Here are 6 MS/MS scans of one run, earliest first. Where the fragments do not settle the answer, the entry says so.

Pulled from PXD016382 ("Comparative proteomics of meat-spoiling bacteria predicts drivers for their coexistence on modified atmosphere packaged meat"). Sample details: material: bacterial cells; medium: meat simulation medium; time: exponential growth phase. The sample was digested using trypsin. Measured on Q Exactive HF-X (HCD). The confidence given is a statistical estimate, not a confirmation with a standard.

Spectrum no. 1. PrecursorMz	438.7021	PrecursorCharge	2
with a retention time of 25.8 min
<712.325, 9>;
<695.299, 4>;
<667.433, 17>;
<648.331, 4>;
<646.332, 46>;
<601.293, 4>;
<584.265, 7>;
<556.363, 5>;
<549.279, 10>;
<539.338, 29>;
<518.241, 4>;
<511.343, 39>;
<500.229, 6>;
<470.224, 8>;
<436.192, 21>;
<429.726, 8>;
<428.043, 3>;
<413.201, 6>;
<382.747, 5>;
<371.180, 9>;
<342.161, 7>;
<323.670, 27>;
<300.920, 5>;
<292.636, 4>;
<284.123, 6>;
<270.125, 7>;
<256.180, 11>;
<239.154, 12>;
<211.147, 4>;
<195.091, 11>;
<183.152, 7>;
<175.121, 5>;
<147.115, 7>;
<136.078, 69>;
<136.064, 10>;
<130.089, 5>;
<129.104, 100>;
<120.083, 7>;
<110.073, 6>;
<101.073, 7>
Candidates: unidentified

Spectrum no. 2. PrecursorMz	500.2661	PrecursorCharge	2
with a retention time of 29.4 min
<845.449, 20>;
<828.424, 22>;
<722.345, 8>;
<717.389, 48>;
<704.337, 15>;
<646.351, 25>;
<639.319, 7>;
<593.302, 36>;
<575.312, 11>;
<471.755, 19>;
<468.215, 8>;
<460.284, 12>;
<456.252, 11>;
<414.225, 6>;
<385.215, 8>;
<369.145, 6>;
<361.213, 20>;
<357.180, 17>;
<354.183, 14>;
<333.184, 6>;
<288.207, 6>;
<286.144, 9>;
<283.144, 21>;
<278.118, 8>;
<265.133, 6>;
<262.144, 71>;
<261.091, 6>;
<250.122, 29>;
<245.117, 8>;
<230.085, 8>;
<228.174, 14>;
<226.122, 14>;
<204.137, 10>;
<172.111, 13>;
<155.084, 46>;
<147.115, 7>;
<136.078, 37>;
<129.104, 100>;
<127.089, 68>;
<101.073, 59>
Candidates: not identified

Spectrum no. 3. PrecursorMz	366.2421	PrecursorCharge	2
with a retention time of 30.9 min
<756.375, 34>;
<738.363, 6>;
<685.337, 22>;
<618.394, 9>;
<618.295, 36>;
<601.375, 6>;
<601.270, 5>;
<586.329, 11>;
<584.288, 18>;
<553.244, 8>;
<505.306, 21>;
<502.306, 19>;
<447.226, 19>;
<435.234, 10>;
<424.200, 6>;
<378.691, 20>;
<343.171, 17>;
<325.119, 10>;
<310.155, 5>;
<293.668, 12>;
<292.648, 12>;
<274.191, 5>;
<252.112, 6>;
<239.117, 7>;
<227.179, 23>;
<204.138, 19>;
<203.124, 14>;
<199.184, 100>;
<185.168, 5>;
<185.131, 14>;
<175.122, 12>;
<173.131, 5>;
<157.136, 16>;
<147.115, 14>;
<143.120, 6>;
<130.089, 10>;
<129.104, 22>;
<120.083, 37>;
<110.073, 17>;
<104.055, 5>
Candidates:
* ILSTAVK | 0.30
* anything else | 0.70
Annotated peaks:
mz,ion
147.115,y1 +K
505.306,y5
618.394,y6 +L
227.179,b2 +IL
130.089,y1-NH3
199.184,a2

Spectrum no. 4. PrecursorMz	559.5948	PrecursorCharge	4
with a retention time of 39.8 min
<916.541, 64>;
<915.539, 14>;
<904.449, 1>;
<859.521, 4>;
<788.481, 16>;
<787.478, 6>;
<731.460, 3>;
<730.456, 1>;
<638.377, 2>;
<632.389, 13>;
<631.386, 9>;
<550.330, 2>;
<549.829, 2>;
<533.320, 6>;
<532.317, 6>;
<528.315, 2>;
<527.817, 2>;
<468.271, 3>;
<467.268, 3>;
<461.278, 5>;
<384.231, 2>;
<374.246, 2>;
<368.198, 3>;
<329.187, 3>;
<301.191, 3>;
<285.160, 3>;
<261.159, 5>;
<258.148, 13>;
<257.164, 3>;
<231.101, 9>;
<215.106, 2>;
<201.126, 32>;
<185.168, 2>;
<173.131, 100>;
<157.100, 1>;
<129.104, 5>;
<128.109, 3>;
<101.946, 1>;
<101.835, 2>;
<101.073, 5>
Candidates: unidentified

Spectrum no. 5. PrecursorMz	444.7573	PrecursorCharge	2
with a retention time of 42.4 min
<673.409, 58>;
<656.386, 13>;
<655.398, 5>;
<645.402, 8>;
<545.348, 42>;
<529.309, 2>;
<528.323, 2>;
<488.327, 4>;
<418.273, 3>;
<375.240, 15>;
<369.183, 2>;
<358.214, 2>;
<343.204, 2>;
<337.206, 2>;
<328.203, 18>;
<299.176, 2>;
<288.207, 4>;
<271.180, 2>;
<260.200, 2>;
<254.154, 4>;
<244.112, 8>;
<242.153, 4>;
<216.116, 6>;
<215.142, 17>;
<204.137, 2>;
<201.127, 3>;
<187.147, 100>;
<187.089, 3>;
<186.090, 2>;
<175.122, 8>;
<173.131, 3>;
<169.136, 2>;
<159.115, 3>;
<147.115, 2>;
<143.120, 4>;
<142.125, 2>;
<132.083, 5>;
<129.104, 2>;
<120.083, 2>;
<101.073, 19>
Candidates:
* GWVQTLGK | 0.60
* anything else | 0.40
Annotated peaks:
mz,ion
147.115,y1 +K
204.137,y2 +G
418.273,y4 +TL
645.402,y6 +VQ
244.112,b2 +GW
129.104,y1-H2O
201.127,y4-NH3^2
528.323,y5-H2O
529.309,y5-NH3
216.116,a2
101.073,immonium Q

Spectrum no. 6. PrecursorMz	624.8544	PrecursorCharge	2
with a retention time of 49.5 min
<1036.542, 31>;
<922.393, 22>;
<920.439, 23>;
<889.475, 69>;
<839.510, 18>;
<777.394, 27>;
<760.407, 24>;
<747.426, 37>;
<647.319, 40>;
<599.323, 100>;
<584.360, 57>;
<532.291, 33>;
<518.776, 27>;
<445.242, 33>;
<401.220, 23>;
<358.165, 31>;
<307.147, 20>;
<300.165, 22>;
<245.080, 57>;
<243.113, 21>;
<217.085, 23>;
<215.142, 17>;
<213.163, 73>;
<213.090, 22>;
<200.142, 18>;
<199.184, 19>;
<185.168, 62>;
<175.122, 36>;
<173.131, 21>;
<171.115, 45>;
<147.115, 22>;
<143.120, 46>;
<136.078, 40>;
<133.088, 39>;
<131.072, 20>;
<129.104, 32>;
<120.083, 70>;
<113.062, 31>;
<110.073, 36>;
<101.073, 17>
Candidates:
* VLFPTNITTDK | 0.70
* anything else | 0.30
Annotated peaks:
mz,ion
147.115,y1 +K
889.475,y8
445.242,y8^2
1036.542,y9 +F
518.776,y9^2
213.163,b2 +VL
129.104,y1-H2O
185.168,a2
120.083,immonium F